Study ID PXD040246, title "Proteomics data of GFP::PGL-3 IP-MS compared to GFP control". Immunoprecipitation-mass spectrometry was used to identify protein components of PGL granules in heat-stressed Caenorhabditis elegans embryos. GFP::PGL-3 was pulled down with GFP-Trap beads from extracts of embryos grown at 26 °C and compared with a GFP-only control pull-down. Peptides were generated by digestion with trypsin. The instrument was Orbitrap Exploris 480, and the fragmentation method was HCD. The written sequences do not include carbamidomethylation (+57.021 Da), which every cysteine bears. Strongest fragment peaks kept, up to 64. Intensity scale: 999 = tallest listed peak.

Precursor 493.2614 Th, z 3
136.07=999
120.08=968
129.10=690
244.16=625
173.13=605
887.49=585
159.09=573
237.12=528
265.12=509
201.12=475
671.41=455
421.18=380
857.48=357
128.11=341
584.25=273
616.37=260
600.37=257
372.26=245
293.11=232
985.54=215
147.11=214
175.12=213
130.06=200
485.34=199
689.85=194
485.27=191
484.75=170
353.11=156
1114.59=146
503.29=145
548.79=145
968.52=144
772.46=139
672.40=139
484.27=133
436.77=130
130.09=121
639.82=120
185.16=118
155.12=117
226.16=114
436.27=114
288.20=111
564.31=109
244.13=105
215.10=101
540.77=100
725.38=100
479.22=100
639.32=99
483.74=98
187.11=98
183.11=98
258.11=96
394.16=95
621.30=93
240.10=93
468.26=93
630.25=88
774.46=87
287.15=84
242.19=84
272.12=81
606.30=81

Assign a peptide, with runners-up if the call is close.
VTYEQWADIKPK
Probability correct: 99%

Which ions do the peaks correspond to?
136.07,imm(Y)
129.10,y(1)-H2O
244.16,y(2)
173.13,a(2)
159.09,imm(W)
237.12,TY-CO internal
265.12,TY internal
201.12,b(2)
671.41,y(6)
857.48,y(7)
600.37,y(5)
372.26,y(3)
293.11,YE internal
985.54,y(8)
147.11,y(1)
485.34,y(4)
689.85,y(11)²⁺
484.75,y(8)-NH3²⁺
1114.59,y(9)
548.79,y(9)-H2O²⁺
968.52,y(8)-NH3
484.27,y(8)-H2O²⁺
130.09,y(1)-NH3
639.82,y(10)²⁺ M+1
226.16,y(2)-H2O
639.32,y(10)²⁺
183.11,b(2)-H2O
258.11,EQ internal
394.16,TYE internal
240.10,EQ-H2O internal
242.19,IK internal